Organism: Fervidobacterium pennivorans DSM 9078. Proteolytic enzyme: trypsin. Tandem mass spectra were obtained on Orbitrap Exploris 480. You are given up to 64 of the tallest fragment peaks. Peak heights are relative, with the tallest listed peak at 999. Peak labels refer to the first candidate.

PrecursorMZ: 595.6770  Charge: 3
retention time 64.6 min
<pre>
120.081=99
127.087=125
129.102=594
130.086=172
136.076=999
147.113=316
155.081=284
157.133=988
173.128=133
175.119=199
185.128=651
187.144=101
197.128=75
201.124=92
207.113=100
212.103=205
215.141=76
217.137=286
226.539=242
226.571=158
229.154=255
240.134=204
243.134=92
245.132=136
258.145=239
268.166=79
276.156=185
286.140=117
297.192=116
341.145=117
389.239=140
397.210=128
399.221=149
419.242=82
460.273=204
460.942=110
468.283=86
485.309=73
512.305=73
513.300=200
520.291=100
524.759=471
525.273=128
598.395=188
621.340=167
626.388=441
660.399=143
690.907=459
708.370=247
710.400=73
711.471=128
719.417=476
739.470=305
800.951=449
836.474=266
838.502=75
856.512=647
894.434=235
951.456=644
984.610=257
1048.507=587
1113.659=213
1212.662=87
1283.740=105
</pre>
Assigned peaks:
m/z 147.11: y1+ +K
m/z 276.16: y2+ +E
m/z 389.24: y3+ +L
m/z 460.27: y4+ +A
m/z 660.40: y6+ +SL
m/z 856.51: y8+ +PV
m/z 984.61: y9+ +K
m/z 1113.66: y10+ +E
m/z 690.91: y13++ +PGL
m/z 719.42: y14++ +G
m/z 800.95: y15++ +Y
m/z 836.47: y16++ +A
m/z 185.13: b2+ +IA
m/z 1212.66: b12+
m/z 129.10: y1-H2O+
m/z 130.09: y1-NH3+
m/z 258.15: y2-H2O+
m/z 838.50: y8-H2O+
m/z 157.13: a2+
m/z 127.09: int. GP-CO
m/z 155.08: int. GP
m/z 173.13: int. SL-CO
m/z 197.13: int. PV
m/z 201.12: int. SL
m/z 212.10: int. GPG
m/z 215.14: int. LE-CO
m/z 243.13: int. LE
m/z 268.17: int. PGL
m/z 397.21: int. PGLE
m/z 468.28: int. LEKP
m/z 136.08: immonium Y
Putative IDs:
* IAYGPGLEKPVSLALEK | 0.99
Mods: none
Monoisotopic mass: 1784.0084 Da
Mass error: +0.4 ppm
Share of listed intensity explained: 57%
Bond coverage: 13 of 16
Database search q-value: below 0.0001
Source protein: Large ribosomal subunit protein bL25 (rplY, H9UBV0)
Position in protein: 31-47
Specificity: one end was not made by the enzyme